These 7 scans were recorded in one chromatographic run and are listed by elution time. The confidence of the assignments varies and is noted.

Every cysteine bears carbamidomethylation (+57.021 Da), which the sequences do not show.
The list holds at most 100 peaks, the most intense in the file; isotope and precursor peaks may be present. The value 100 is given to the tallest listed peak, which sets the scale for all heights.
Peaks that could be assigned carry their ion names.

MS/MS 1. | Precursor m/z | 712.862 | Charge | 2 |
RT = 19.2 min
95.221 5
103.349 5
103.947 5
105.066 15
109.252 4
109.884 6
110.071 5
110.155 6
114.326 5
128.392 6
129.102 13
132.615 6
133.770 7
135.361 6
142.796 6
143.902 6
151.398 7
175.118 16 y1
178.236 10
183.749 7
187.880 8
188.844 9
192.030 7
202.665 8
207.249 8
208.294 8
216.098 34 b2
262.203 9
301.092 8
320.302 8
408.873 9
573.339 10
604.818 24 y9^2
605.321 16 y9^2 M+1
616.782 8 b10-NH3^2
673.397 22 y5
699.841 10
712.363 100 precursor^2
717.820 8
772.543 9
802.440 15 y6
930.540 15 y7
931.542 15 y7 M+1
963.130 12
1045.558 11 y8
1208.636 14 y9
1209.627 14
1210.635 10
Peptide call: SQYDKEKLQER at M+1 (confidence 99%)

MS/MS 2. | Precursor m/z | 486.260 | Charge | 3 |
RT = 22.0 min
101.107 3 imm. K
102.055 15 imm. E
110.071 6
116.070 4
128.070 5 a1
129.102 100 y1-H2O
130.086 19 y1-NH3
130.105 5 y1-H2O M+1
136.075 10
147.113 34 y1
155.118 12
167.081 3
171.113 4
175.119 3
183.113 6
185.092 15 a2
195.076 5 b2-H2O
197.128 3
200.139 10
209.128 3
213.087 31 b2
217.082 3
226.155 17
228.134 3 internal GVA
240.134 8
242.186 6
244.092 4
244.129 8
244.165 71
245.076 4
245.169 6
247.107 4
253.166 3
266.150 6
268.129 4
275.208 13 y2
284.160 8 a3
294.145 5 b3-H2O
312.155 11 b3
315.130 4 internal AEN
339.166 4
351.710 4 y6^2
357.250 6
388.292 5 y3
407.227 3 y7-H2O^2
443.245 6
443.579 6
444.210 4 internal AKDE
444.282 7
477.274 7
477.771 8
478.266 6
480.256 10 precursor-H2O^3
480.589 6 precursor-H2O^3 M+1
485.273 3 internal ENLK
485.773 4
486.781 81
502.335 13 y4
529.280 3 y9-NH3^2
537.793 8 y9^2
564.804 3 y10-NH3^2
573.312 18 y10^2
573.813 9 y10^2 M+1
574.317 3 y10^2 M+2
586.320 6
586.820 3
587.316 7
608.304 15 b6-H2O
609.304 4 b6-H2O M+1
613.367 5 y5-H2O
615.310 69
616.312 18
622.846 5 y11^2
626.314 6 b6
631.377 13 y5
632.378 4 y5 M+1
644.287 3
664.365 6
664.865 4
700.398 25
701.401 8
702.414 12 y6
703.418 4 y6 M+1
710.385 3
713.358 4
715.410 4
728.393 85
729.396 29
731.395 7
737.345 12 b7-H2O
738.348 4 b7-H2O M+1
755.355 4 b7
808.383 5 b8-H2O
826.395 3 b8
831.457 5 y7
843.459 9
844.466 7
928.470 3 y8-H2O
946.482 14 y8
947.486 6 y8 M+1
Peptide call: [Delta:H(2)C(2)]-EGVAKDEAENLKK (confidence 85%)

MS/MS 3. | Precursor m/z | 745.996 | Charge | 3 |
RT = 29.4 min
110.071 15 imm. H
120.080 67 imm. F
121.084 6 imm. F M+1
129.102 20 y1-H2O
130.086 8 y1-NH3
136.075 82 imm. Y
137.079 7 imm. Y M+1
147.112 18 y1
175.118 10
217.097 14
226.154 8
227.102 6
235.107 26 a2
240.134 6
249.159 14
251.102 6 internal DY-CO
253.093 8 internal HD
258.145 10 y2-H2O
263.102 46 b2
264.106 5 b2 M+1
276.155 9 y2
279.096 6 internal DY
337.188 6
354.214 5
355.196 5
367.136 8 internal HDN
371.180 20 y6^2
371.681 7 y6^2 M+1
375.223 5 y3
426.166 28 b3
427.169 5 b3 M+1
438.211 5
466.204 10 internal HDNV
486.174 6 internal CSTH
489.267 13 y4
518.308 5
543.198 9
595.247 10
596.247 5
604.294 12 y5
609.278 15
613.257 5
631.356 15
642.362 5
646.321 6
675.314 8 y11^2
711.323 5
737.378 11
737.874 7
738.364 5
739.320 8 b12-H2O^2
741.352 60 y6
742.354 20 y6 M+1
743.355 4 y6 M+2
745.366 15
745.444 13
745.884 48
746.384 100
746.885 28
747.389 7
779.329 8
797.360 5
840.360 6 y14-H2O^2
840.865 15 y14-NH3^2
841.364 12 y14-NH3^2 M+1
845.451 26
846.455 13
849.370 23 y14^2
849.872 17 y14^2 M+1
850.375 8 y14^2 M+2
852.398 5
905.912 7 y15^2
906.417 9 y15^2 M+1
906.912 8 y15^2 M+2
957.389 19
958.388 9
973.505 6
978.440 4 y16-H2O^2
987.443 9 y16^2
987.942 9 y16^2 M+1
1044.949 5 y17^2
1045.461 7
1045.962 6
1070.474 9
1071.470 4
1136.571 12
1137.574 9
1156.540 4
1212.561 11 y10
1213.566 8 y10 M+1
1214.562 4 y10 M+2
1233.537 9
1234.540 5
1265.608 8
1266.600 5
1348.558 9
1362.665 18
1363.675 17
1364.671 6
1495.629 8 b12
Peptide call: FDYICSTHGPVW[Dioxidation]HDNVEK (confidence 90%)

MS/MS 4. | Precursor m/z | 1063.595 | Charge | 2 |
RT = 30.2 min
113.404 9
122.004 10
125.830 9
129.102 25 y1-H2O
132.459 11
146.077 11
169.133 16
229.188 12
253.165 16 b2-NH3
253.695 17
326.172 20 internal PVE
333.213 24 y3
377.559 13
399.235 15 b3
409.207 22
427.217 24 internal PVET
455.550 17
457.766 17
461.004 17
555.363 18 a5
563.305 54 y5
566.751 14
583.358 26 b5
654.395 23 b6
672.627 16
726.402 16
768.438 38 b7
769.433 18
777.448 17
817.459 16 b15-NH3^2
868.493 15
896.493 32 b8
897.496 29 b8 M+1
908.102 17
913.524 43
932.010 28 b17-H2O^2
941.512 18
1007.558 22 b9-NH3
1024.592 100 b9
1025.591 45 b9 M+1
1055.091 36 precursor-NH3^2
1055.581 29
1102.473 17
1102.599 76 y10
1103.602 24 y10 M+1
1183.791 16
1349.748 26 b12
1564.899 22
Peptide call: LREALANQKPVETISE[Methyl]SVK (confidence 85%)

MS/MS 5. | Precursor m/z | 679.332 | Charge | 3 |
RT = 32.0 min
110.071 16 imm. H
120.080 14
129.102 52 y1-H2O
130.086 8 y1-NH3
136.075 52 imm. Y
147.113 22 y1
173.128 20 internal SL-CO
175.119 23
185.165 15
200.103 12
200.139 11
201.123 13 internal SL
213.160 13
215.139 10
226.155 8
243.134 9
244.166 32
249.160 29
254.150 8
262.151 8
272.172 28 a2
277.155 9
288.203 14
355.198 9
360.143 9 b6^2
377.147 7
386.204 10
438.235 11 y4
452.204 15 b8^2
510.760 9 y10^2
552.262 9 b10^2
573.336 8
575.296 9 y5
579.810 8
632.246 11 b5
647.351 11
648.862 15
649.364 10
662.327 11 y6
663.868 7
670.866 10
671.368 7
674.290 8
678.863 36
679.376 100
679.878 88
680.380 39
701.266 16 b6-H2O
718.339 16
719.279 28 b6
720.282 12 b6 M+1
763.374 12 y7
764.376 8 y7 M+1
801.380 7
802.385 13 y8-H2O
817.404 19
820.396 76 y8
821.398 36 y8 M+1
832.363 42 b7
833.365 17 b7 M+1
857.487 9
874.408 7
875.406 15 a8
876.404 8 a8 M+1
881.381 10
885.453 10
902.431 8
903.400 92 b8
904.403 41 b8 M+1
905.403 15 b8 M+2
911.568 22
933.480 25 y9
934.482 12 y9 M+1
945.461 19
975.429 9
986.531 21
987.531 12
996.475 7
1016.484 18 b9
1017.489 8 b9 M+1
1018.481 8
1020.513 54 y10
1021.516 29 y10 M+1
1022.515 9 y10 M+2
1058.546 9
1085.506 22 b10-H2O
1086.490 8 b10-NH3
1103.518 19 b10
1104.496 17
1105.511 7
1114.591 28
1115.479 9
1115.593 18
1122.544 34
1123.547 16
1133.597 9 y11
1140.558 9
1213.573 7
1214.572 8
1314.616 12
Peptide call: [Acetyl]-RTGCDSLAISIGTSHGAYK (confidence 65%)

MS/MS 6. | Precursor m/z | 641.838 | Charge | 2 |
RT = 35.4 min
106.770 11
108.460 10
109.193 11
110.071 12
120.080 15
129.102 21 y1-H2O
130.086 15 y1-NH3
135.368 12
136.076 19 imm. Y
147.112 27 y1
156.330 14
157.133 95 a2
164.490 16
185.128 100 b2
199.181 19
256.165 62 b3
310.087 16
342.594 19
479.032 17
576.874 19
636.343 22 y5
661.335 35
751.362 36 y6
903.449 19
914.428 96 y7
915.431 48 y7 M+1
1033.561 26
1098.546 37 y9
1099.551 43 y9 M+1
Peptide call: AIAIYDQM[Dioxidation]VVK (confidence 85%)

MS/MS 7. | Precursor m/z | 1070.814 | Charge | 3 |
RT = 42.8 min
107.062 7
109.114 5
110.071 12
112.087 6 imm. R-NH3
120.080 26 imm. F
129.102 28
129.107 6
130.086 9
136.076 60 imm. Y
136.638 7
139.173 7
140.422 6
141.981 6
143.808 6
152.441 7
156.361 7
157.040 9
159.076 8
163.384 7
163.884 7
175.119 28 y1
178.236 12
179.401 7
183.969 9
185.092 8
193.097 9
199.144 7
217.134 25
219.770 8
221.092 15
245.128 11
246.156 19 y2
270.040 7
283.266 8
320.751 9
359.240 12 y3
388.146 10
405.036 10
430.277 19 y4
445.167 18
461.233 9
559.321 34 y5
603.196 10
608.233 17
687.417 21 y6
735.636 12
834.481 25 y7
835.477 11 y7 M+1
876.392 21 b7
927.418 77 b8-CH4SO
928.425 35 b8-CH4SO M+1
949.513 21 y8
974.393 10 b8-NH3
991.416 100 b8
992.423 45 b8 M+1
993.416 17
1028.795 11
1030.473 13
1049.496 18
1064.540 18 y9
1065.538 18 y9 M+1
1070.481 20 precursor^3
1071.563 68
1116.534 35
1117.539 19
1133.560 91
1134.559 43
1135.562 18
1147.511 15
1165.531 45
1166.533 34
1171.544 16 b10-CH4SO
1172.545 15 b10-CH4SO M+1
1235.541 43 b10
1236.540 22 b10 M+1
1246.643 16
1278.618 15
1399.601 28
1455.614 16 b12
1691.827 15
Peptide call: IDRNETM[Oxidation]DPFYGTSNDICDDFKEALAR at M+1 (confidence 95%)

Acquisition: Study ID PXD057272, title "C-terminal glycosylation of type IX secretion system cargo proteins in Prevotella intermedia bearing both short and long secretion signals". Sample organism: Prevotella intermedia ATCC 25611 = DSM 20706. Conditions of this sample: strain: ATCC 25611; medium: brain-heart infusion and tryptic soy broth with hemin, vitamin K and cysteine; time: 24 h growth. The protein sample was treated with trypsin for digestion. The data come from Orbitrap Fusion Lumos.